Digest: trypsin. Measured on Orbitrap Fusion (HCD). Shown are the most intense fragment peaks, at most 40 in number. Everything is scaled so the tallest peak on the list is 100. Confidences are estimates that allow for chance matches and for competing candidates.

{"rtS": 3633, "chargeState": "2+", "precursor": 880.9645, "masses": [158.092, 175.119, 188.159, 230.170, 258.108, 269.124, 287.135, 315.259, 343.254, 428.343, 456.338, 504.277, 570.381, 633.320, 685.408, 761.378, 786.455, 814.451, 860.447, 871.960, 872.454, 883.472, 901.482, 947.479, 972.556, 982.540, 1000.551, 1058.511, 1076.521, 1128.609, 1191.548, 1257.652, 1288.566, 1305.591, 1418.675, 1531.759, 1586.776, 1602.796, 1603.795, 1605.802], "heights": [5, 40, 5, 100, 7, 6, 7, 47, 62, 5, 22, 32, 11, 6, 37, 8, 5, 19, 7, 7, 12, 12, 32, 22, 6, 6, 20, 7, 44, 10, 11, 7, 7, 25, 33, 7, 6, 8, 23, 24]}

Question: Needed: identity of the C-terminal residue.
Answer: It is arginine (R).

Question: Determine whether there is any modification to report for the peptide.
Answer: Reportable modification: yes; a TMT 6/10/11-plex tag on the N-terminus.

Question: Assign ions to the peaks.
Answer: 230.170 tag ion, 343.254 b1, 315.259 a1, 1076.521 y9, 175.119 y1, 685.408 b4, 1418.675 y12, 504.277 y4, 901.482 b6, 1305.591 y11, 947.479 y8, 456.338 b2, 1000.551 b7, 814.451 b5, 883.472 b6-H2O, 872.454 prec-NH3^2+, 1191.548 y10, 570.381 b3, 1128.609 b8, 761.378 y6, 1058.511 y9-H2O, 287.135 y2-NH3, 1288.566 y11-NH3, 871.960 prec-H2O^2+, 1257.652 b9, 860.447 y7, 258.108 int(QE), 633.320 y5, 982.540 b7-H2O, 972.556 a7, 428.343 a2, 158.092 y1-NH3, 786.455 a5

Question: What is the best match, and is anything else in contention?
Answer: (tmt)-IINDESVQESLER [99%]

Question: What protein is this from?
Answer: Glutamate dehydrogenase, mitochondrial (Gdh, P54385), residues 469 to 481.

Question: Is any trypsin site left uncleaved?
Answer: Zero missed sites.

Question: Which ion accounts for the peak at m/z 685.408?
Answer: At m/z 685.408 the ion is b4, which denotes the first 4 residues (IIND), charge 1+.